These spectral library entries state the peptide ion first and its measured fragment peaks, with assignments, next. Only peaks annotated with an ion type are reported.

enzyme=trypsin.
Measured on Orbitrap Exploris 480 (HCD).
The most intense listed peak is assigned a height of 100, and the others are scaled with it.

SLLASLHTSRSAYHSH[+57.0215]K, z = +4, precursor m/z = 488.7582
	129.102:2 y_1-H2O
	130.086:1 y_1-NH3
	136.075:1 Y immonium
	147.113:2 y_1
	157.133:14 internal-LA-CO
	159.076:2 internal-AS
	173.128:100 a_2
	185.128:10 internal-LA
	199.180:3 internal-LL-CO
	201.123:18 b_2
	227.175:1 internal-LL
	251.150:2 internal-LH
	254.150:4 internal-LAS-H2O
	272.160:5 internal-LAS
	314.207:1 b_3
	338.182:2 internal-SLH
	341.193:2 y_2
	409.218:1 internal-ASLH
	428.224:5 y_3
	456.556:18 y_11+++
	494.251:6 y_12+++
	523.262:17 y_13+++
	546.941:26 y_14+++
	565.280:7 y_4
	584.636:17 y_15+++
	606.797:2 y_10-H2O++
	607.293:3 y_10-NH3++
	615.802:23 y_10++
	675.325:6 y_11-H2O++
	675.823:8 y_11-NH3++
	684.332:35 y_11++
	728.347:1 y_5
	731.868:1 y_12-H2O++
	732.367:2 y_12-NH3++
	740.874:9 y_12++
	775.384:5 y_13-H2O++
	775.883:7 y_13-NH3++
	784.390:38 y_13++
	799.384:1 y_6
	810.903:3 y_14-H2O++
	811.401:4 y_14-NH3++
	819.908:23 y_14++
	876.450:1 y_15++
	886.416:1 y_7
Match confidence: high

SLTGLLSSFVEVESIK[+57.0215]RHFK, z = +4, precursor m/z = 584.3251
	120.081:74 F immonium
	129.102:13 y_1-H2O
	130.086:5 y_1-NH3
	131.081:3 internal-TG-CO
	143.118:6 internal-GL-CO
	147.113:9 y_1
	159.076:9 internal-TG
	171.113:5 internal-GL
	173.128:100 a_2
	183.113:4 b_2-H2O
	201.123:42 b_2
	207.112:10 internal-SF-CO
	215.139:3 internal-LT
	219.149:13 internal-FV-CO
	229.117:12 internal-VE
	235.108:4 internal-SF
	247.143:4 internal-FV
	272.160:24 internal-LTG
	294.181:12 y_2
	302.170:3 b_3
	304.129:6 internal-SSF-H2O
	322.140:6 internal-SSF
	341.182:13 b_4-H2O
	359.192:5 b_4
	385.244:3 internal-LTGL
	431.238:4 y_3
	444.282:7 a_5
	454.265:13 b_5-H2O
	472.276:9 b_5
	486.790:9 y_7++
	542.306:6 y_8-H2O++
	551.312:15 y_8++
	567.349:7 b_6-H2O
	587.340:6 y_4
	600.845:30 y_9++
	656.360:16 y_10-H2O++
	665.367:74 y_10++
	705.896:5 y_11-H2O++
	706.392:7 y_11-NH3++
	714.901:66 y_11++
	741.415:4 b_8-H2O
	772.463:8 y_5
	779.927:3 y_12-NH3++
	788.436:30 y_12++
	822.943:3 y_13-H2O++
	823.447:4 y_13-H2O++ isotope
	831.951:27 y_13++
	866.463:6 y_14-H2O++
	875.467:53 y_14++
	885.538:4 y_6
	888.481:3 b_9-H2O
	923.008:4 y_15-H2O++
	923.504:8 y_15-NH3++
	932.009:21 y_15++
	972.578:11 y_7
	1017.066:4 y_17++
	1101.614:15 y_8
	1200.682:8 y_9
	1329.722:10 y_10
	1428.794:3 y_11
Match confidence: high

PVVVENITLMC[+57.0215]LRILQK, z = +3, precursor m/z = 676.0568
	129.102:8 y_1-H2O
	130.086:8 y_1-NH3
	147.113:10 y_1
	169.133:100 a_2
	171.149:16 internal-VV-CO
	187.144:3 internal-IT-CO
	197.128:87 b_2
	199.144:16 internal-VV
	200.139:9 internal-NI-CO
	215.138:2 internal-IT
	226.082:3 internal-EN-H2O
	228.134:4 internal-NI
	229.118:6 internal-VE
	244.092:10 internal-EN
	257.161:4 y_2-H2O
	258.144:6 y_2-NH3
	275.172:5 y_2
	296.197:37 b_3
	311.172:5 internal-NIT-H2O
	328.188:3 internal-VVE
	329.182:3 internal-NIT
	339.166:2 internal-ENI-H2O
	343.161:15 internal-VEN
	357.178:5 internal-ENI
	367.270:4 a_4
	388.257:5 y_3
	395.265:8 b_4
	442.228:7 internal-VVEN
	456.246:4 internal-VENI
	458.224:3 internal-ENIT
	501.339:2 y_4
	524.307:6 b_5
	531.303:2 y_8++
	531.804:3 y_8++ isotope
	587.845:4 y_9++
	621.326:4 b_6-NH3
	657.439:10 y_5
	694.909:6 y_11++
	751.436:5 b_7
	751.932:8 y_12++
	770.522:6 y_6
	807.447:4 y_13-H2O++
	807.948:5 y_13-H2O++ isotope
	816.454:17 y_13++
	834.473:3 b_8-H2O
	865.984:14 y_14++
	907.012:4 y_15-NH3++
	915.519:21 y_15++
	930.555:26 y_7
	965.053:6 y_16++
	1044.572:5 y_8-NH3
	1061.594:35 y_8
	1157.654:2 y_9-NH3
	1174.680:26 y_9
	1257.711:2 y_10-H2O
	1258.707:4 y_10-NH3
	1275.727:52 y_10
	1388.800:7 y_11
	1502.852:6 y_12
	1614.878:3 y_13-NH3
	1631.901:5 y_13
Match confidence: very high